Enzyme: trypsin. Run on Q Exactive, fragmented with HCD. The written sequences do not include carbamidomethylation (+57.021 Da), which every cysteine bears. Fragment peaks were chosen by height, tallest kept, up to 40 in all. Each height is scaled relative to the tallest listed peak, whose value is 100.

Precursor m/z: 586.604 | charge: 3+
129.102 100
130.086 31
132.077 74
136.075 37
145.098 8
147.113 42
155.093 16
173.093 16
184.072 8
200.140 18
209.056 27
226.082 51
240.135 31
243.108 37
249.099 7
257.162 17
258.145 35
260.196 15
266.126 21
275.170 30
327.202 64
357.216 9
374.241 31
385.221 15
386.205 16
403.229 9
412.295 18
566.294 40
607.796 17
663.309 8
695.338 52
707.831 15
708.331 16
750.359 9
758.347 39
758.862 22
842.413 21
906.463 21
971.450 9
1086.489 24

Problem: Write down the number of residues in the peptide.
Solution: 14 residues long.

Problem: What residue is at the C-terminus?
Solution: That is lysine (K).

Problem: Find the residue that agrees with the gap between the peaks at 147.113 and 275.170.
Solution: The difference is 128.057, which corresponds to glutamine (Q), residue mass 128.059.

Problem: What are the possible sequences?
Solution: NQTAEKDEFEYQQK
Est. probability: 99%

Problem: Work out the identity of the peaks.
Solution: 147.113 (y1), 275.170 (y2), 403.229 (y3), 566.294 (y4), 695.338 (y5), 842.413 (y6), 971.450 (y7), 1086.489 (y8), 607.796 (y9++), 707.831 (y11++), 758.347 (y12++), 243.108 (b2), 129.102 (y1-H2O), 130.086 (y1-NH3), 257.162 (y2-H2O), 258.145 (y2-NH3), 385.221 (y3-H2O), 386.205 (y3-NH3), 663.309 (y10-H2O++), 226.082 (b2-NH3), 145.098 (int. TA-CO), 173.093 (int. TA), 136.075 (Imm-Y), 708.331 (y11++ iso1)

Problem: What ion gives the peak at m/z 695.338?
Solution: m/z 695.338 is identified as y5, representing the last 5 residues (EYQQK), charge 1+.

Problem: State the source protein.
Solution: Heat shock cognate protein 70 (TRIADDRAFT_38294, B3S8M5, Trichoplax adhaerens), residues 584 to 597.